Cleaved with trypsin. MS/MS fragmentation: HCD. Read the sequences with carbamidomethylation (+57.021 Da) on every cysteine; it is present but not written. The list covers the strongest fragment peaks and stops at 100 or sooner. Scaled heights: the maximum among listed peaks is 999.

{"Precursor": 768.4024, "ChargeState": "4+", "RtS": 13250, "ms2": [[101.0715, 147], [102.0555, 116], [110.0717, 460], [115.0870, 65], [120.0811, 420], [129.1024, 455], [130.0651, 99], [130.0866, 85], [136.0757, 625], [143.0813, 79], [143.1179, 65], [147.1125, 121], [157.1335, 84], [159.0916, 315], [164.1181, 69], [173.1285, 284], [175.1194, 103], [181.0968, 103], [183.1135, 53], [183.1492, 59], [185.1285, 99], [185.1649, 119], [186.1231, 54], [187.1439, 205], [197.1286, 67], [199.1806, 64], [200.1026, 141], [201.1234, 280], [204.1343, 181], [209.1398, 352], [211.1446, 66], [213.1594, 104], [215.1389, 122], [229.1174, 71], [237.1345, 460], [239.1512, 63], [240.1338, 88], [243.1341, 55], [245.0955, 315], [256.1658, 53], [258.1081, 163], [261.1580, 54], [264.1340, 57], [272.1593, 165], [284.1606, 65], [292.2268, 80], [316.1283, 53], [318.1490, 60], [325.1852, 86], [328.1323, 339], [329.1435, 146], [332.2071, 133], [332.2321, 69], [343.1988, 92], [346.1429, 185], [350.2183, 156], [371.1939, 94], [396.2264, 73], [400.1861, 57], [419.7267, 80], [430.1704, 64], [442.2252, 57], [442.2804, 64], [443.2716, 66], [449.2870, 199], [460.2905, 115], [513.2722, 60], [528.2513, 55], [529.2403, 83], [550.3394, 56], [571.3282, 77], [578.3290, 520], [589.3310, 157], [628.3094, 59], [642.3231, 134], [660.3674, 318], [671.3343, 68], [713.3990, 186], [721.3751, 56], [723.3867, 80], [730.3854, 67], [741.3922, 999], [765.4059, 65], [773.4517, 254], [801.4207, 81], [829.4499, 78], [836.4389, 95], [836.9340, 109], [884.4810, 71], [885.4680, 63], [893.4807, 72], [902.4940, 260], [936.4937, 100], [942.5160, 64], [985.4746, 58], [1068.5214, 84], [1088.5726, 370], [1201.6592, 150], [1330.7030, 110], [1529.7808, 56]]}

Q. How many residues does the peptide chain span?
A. It contains 27 residues.

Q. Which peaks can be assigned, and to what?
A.
147.1125  y1 +K
204.1343  y2 +G
332.2321  y3 +K
460.2905  y4 +Q
589.3310  y5 +E
660.3674  y6 +A
773.4517  y7 +L
902.4940  y8 +E
1088.5726  y9 +W
1201.6592  y10 +L
1330.7030  y11 +E
765.4059  y13²⁺ +AQ
836.4389  y15²⁺ +AA
936.4937  y17²⁺ +SL
237.1345  b2 +HV
350.2183  b3 +L
449.2870  b4 +V
578.3290  b5 +E
741.3922  b6 +Y
419.7267  b7²⁺ +P
985.4746  b8 +M[+15.9949]
129.1024  y1-H2O
130.0866  y1-NH3
186.1231  y2-H2O
442.2804  y4-H2O
884.4810  y8-H2O
885.4680  y8-NH3
721.3751  y12-NH3²⁺
332.2071  b3-H2O
723.3867  b6-H2O
1068.5214  b9-H2O
209.1398  a2
713.3990  a6
115.0870  AA-CO internal
143.0813  AA internal
157.1335  LA-CO internal
173.1285  LS-CO internal
183.1135  LS-H2O internal
185.1285  LA internal
185.1649  VL-CO internal
187.1439  TL-CO internal
197.1286  TL-H2O internal
200.1026  AQ internal
201.1234  LS internal
213.1594  VL internal
215.1389  TL internal
229.1174  VE internal
243.1341  EL internal
245.0955  PM[+15.9949] internal
256.1658  LAA internal
258.1081  QE internal
272.1593  SLA internal
316.1283  WE internal
328.1323  PM[+15.9949]T-H2O internal
329.1435  AQE internal
343.1988  SLAA internal
346.1429  PM[+15.9949]T internal
371.1939  QEL internal
101.0715  imm(Q)
102.0555  imm(E)
110.0717  imm(H)
136.0757  imm(Y)
159.0916  imm(W)
836.9340  y15²⁺ isotope

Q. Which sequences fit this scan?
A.
* HVLVEYPM[+15.9949]TLSLAAAQELWELAEQKGK	99%

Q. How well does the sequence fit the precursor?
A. m/z (calc) = 768.4034; error = -1.3 ppm.

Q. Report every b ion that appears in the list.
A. b2, b3, b4, b5, b6, b7 and b8.

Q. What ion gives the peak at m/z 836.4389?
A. m/z 836.4389 corresponds to y15²⁺, i.e. the last 15 residues (AAAQELWELAEQKGK), charge 2+.